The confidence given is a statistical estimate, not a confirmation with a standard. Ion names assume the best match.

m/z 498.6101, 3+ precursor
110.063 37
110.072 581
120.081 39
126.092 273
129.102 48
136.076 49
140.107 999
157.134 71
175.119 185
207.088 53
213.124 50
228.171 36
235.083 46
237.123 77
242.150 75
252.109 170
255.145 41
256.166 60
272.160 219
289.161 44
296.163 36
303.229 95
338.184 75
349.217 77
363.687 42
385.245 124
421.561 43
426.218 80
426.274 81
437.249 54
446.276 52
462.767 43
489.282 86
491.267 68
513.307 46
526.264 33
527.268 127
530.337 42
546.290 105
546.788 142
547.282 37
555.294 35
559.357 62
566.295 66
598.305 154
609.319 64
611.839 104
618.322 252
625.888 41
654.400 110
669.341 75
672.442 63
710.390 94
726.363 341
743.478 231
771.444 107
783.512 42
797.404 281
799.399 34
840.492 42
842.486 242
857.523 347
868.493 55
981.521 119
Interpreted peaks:
  175.119 y1 +R
  289.161 y2 +N
  426.218 y3 +H
  527.268 y4 +T
  598.305 y5 +A
  669.341 y6 +A
  726.363 y7 +G
  363.687 y7++
  797.404 y8 +A
  981.521 y9 +K[+56.0262]
  491.267 y9++
  555.294 y10++ +Q
  611.839 y11++ +L
  272.160 b2 +SK[+56.0262]
  385.245 b3 +L
  513.307 b4 +Q
  349.217 b5++ +K[+56.0262]
  546.290 y10-H2O++
  546.788 y10-NH3++
  426.274 internal-K[+56.0262]LQ
  110.072 imm. H
Proposed peptide: SK[+56.0262]LQK[+56.0262]AGAATHNR [0.90]
PTMs: propionylation on K2 and propionylation on K5 | Molecular formula: C63H108N22O20 | Calculated monoisotopic mass: 1492.8110 Da | Intensity explained: 40% | Cleavages seen: 11 of 12 | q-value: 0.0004 | Organism: Homo sapiens | Measured neutral mass: 1492.808 Da

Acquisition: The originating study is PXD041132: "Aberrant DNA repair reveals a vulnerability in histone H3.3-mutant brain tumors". Sampled organism(s): Homo sapiens. Recorded for this sample: strain: U2OS; material: cells (histone gel bands from total extract). The sample was digested using trypsin. Measured on Q Exactive HF (HCD).